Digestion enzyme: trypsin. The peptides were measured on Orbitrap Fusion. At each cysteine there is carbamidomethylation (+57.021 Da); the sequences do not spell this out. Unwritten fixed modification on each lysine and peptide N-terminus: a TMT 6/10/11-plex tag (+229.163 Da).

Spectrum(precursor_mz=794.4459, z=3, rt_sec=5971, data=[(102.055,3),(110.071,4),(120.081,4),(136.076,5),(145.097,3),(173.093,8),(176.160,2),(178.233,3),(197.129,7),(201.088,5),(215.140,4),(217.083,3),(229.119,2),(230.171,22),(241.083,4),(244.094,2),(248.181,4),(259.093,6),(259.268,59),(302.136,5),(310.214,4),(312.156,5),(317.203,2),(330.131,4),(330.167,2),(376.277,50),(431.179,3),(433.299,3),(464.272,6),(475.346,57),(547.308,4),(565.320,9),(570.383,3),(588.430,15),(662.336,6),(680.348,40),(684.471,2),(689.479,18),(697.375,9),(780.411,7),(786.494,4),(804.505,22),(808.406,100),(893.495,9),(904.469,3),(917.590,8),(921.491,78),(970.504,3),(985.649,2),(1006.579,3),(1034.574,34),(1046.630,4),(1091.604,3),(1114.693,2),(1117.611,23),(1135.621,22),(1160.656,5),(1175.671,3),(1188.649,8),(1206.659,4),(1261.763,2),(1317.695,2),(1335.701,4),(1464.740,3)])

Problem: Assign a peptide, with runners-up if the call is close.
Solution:
- SFTDQLLTAEEIDTLVK 99%

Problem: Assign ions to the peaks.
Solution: 102.055 -> imm E; 120.081 -> imm F; 145.097 -> internal-TA-CO; 173.093 -> internal-TA; 197.129 -> internal-LT-H2O; 201.088 -> internal-AE; 215.140 -> internal-LT; 217.083 -> internal-TD; 229.119 -> internal-ID; 230.171 -> whole tag; 241.083 -> internal-EE-H2O; 244.094 -> internal-DQ; 259.093 -> internal-EE; 302.136 -> internal-TAE; 312.156 -> internal-IDT-H2O; 317.203 -> b(1); 330.131 -> internal-AEE; 330.167 -> internal-IDT; 376.277 -> y(1); 431.179 -> internal-TAEE; 464.272 -> b(2); 475.346 -> y(2); 547.308 -> b(3)-H2O; 565.320 -> b(3); 588.430 -> y(3); 662.336 -> b(4)-H2O; 680.348 -> b(4); 689.479 -> y(4); 780.411 -> a(5); 786.494 -> y(5)-H2O; 804.505 -> y(5); 808.406 -> b(5); 893.495 -> a(6); 904.469 -> b(6)-NH3; 917.590 -> y(6); 921.491 -> b(6); 1006.579 -> a(7); 1034.574 -> b(7); 1046.630 -> y(7); 1117.611 -> b(8)-H2O; 1135.621 -> b(8); 1175.671 -> y(8); 1188.649 -> b(9)-H2O; 1206.659 -> b(9); 1317.695 -> b(10)-H2O; 1335.701 -> b(10); 1464.740 -> b(11)